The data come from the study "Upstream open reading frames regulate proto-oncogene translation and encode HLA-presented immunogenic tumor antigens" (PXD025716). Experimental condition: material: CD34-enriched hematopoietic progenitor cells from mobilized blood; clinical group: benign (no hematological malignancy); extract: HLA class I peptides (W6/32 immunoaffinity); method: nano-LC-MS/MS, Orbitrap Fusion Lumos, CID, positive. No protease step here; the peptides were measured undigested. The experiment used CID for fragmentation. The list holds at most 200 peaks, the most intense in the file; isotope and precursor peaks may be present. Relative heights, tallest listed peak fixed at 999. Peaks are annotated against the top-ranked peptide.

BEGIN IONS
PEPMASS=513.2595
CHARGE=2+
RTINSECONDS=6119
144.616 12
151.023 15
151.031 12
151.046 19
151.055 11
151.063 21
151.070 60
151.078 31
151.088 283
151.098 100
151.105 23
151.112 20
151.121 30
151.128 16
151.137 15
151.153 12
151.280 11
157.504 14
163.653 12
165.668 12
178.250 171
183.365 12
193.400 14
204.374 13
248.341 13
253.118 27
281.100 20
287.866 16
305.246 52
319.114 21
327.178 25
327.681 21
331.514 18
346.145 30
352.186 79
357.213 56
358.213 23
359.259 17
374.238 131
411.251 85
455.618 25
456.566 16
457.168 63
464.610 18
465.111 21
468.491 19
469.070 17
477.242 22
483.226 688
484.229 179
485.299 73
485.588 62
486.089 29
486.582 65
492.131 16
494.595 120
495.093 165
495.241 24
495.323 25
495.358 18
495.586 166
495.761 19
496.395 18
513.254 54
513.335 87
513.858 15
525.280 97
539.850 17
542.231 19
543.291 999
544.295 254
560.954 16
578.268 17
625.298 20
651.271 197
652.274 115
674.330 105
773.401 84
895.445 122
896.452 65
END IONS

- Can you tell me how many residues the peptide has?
  It has 9 residues.

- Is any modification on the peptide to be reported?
  No, there is none to report.

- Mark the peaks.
  253.118 y2, 352.186 y3, 357.213 b4, 358.213 b4 iso1, 483.226 y4, 484.229 y4 iso1, 525.280 b5-H2O, 543.291 b5, 544.295 b5 iso1, 674.330 b6, 773.401 b7

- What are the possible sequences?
  ATIAWMVSF - 0.99

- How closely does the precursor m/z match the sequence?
  From the calculated m/z, 513.2599, an error of -0.7 ppm follows.

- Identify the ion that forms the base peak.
  The peak at m/z 543.291 is b5: the first 5 residues (ATIAW), charge 1+.